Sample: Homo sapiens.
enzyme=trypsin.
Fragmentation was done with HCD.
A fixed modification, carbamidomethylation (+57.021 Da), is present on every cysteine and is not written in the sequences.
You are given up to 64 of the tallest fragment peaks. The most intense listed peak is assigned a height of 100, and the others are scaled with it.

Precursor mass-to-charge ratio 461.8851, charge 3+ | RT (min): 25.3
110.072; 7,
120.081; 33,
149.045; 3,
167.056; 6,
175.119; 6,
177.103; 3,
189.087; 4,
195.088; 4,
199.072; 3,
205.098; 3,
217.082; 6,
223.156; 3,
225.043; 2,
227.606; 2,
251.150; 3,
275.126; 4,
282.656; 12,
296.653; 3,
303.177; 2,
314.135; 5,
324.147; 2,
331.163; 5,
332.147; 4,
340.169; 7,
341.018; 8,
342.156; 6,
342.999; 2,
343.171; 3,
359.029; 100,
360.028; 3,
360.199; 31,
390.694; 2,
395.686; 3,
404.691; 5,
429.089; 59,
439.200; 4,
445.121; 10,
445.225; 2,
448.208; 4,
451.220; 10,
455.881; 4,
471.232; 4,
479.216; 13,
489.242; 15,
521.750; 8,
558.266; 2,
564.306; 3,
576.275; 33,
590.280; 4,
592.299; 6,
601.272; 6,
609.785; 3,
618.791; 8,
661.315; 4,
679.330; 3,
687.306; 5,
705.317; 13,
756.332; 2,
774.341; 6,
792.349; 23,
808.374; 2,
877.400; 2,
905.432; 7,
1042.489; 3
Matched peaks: 175.12 [y1 +R], 303.18 [y2 +Q], 360.20 [y3 +G], 489.24 [y4 +E], 576.28 [y5 +S], 705.32 [y6 +Q(deam)], 792.35 [y7 +S], 905.43 [y8 +I], 1042.49 [y9 +H], 521.75 [y9²⁺], 590.28 [y10²⁺ +H], 618.79 [y11²⁺ +G], 205.10 [b2 +FG], 342.16 [b3 +H], 479.22 [b4 +H], 592.30 [b5 +I], 296.65 [b5²⁺], 679.33 [b6 +S], 340.17 [b6²⁺], 808.37 [b7 +Q(deam)], 404.69 [b7²⁺], 448.21 [b8²⁺ +S], 343.17 [y3-NH3], 471.23 [y4-H2O], 558.27 [y5-H2O], 687.31 [y6-H2O], 774.34 [y7-H2O], 609.79 [y11-H2O²⁺], 324.15 [b3-H2O], 661.32 [b6-H2O], 331.16 [b6-H2O²⁺], 395.69 [b7-H2O²⁺], 877.40 [b8-H2O], 439.20 [b8-H2O²⁺], 177.10 [a2], 451.22 [a4], 564.31 [a5], 455.88 [parent-H2O³⁺], 189.09 [int(SQ(deam)-CO)], 195.09 [int(GH)], 199.07 [int(SQ(deam)-H2O)], 217.08 [int(SQ(deam))], 223.16 [int(HI-CO)], 251.15 [int(HI)], 275.13 [int(HH)], 332.15 [int(GHH)], 110.07 [Imm-H], 120.08 [Imm-F]
Sequence: FGHHISQ(deam)SEGQR
Conf.: near certain
Mods: deamidation on Q7 | Elemental formula: C58H86N20O20 | Mass error: +0.5 ppm | Share of listed intensity explained: 60% | Cleavages seen: 11 of 11 | Source protein: Mitochondrial fission regulator 2 (MTFR2, Q6P444) | Protein positions: 349-360 | Observed mass: 1382.633 Da